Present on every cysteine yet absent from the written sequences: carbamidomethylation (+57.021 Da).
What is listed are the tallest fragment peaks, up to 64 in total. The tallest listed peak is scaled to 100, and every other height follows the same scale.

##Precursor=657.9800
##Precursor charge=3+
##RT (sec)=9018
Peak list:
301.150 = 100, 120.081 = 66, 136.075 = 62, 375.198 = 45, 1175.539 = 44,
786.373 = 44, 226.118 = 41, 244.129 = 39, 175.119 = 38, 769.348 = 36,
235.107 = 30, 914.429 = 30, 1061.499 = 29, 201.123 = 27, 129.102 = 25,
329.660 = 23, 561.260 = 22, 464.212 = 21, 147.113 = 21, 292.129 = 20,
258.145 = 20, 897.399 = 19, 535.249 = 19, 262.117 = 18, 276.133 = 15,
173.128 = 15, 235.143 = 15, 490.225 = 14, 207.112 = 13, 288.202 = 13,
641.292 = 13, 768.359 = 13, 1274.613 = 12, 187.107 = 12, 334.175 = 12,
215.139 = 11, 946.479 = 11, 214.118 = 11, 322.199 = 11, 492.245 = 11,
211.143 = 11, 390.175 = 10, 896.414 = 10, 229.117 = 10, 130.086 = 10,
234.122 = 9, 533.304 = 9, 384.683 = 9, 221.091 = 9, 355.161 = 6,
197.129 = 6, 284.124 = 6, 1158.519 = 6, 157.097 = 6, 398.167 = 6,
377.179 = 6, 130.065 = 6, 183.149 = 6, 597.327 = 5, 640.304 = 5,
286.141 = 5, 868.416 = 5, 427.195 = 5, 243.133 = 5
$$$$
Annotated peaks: immonium F at 120.081, immonium Y at 136.075, y1 at 175.119, int(YA-28) at 207.112, int(VN) at 214.118, int(GY) at 221.091, b2-18 at 226.118, int(NF-28) at 234.122, int(YA) at 235.107, b2 at 244.129, int(NF) at 262.117, int(FQ) at 276.133, int(PAD) at 284.124, int(GYA) at 292.129, b3 at 301.150, y6^2+ at 329.660, int(LGY) at 334.175, int(PADA) at 355.161, y3 at 375.198, int(YVN) at 377.179, y7-18^2+ at 384.683, int(NFQ) at 390.175, int(YAY) at 398.167, b4 at 464.212, y4 at 490.225, b5 at 535.249, y5 at 561.260, y6-18 at 640.304, y6-17 at 641.292, y7-18 at 768.359, y7-17 at 769.348, y7 at 786.373, y8-18 at 896.414, y8-17 at 897.399, y8 at 914.429, y9 at 1061.499, y10-17 at 1158.519, y10 at 1175.539, y11 at 1274.613
Sequence: [Carbamyl]-SLGYAYVNFQQPADAER (prob. 0.90)
PTMs: carbamylation on the N-terminus
Molecular formula: C87H126N24O29
Theoretical neutral mass: 1970.9123 Da
Precursor error: +3.0 ppm
Explained intensity: 77%
Bonds covered: 14 of 16

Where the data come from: The sample was sourced from Homo sapiens. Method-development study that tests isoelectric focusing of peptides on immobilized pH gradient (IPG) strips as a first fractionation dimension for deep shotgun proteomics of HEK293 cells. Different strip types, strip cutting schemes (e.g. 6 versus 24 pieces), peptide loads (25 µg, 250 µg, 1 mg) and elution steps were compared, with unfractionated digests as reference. The sample: run type: fraction series; strain: HEK293; material: cells; dose: 250 µg peptide; fraction: 01. The peptides come from proteins digested with trypsin. Frag. method: HCD.